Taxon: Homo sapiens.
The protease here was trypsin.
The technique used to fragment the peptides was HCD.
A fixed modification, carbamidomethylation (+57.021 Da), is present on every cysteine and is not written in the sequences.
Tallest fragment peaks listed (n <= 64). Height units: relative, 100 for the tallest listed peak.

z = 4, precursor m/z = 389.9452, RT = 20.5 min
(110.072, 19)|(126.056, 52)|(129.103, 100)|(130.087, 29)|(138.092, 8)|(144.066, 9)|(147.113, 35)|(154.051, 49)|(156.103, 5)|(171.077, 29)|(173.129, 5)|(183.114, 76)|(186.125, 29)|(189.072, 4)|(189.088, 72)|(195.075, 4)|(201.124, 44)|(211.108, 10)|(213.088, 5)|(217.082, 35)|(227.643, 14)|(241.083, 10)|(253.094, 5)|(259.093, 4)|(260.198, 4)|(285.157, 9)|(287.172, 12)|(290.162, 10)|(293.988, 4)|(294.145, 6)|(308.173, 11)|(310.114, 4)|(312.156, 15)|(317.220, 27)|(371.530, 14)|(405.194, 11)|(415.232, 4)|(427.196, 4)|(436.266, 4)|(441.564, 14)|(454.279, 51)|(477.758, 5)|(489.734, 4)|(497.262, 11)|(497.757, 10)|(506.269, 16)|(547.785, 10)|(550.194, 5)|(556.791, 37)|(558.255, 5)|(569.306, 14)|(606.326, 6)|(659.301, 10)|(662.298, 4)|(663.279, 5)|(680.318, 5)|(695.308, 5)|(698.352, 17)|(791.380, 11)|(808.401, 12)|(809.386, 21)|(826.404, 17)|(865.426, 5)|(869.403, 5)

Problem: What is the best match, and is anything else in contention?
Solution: SEEVTGKQEDHGIK
Chance of being right: 99%

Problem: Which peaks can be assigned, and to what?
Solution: 110.072 = immonium H, 129.103 = y1-H2O, 130.087 = y1-NH3, 147.113 = y1, 173.129 = int(VT-CO), 183.114 = int(VT-H2O), 186.125 = int(GK), 189.088 = a2, 201.124 = int(VT), 217.082 = b2, 227.643 = y4++, 241.083 = int(EE-H2O), 253.094 = int(DH), 259.093 = int(EE), 260.198 = y2, 285.157 = y5++, 287.172 = int(TGK), 308.173 = int(HGI), 310.114 = int(DHG), 317.220 = y3, 371.530 = y10+++, 405.194 = y7-NH3++, 415.232 = int(TGKQ), 436.266 = y4-H2O, 454.279 = y4, 477.758 = y8++, 497.262 = y9-H2O++, 497.757 = y9-NH3++, 506.269 = y9++, 547.785 = y10-H2O++, 556.791 = y10++, 569.306 = y5, 606.326 = y11++, 698.352 = y6, 808.401 = y7-H2O, 809.386 = y7-NH3, 826.404 = y7

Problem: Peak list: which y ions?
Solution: y1, y2, y3, y4, y5, y6, y7, y8, y9, y10 and y11.

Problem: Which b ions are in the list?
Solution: b2.

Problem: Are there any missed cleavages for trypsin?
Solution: 1 in total, after K7.